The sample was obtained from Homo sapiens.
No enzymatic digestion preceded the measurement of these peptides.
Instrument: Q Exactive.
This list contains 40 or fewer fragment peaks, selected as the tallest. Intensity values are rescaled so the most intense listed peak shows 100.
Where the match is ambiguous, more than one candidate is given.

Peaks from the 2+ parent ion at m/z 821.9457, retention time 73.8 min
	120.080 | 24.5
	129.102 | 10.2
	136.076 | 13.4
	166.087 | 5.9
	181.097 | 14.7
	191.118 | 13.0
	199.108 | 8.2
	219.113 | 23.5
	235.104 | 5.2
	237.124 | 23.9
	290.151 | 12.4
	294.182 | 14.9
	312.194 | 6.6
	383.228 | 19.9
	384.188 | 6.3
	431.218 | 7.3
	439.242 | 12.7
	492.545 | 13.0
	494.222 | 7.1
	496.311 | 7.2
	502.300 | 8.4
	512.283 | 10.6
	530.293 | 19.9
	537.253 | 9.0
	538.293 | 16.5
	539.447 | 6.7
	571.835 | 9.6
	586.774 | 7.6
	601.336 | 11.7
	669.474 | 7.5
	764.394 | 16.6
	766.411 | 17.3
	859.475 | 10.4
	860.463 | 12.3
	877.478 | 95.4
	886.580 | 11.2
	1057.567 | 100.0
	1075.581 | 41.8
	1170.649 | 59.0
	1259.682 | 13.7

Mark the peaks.
y1+ +F 166.087
y2+ +A 237.124
y3+ +F 384.188
y7+ 766.411
b4+ 431.218
b5+ +V 530.293
b7+ +YA 764.394
b8+ +L 877.478
b8++ 439.242
b10+ +PT 1075.581
b10++ 538.293
y2-H2O+ 219.113
b5-H2O+ 512.283
b8-H2O+ 859.475
b10-H2O+ 1057.567
b11-H2O+ 1170.649
a5+ 502.300
int PT-H2O 181.097
int PT 199.108
int AFA 290.151
int LPT-H2O 294.182
int LPT 312.194
int ALPT 383.228
int PTIAFA 601.336
immonium F 120.080
immonium Y 136.076

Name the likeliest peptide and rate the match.
- NSKTVYALPTIAFAF: confident, 99%

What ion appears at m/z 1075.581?
The signal at m/z 1075.581 is annotated b10+: the first 10 residues (NSKTVYALPT), charge 1+.

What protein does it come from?
Sodium-coupled neutral amino acid symporter 1 (SLC38A1, Q9H2H9), residues 272 to 286.

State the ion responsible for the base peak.
For m/z 1057.567, the assignment is b10-H2O+: the first 10 residues (NSKTVYALPT), charge 1+ after loss of water.

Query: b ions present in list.
b4, b5, b7, b8 and b10.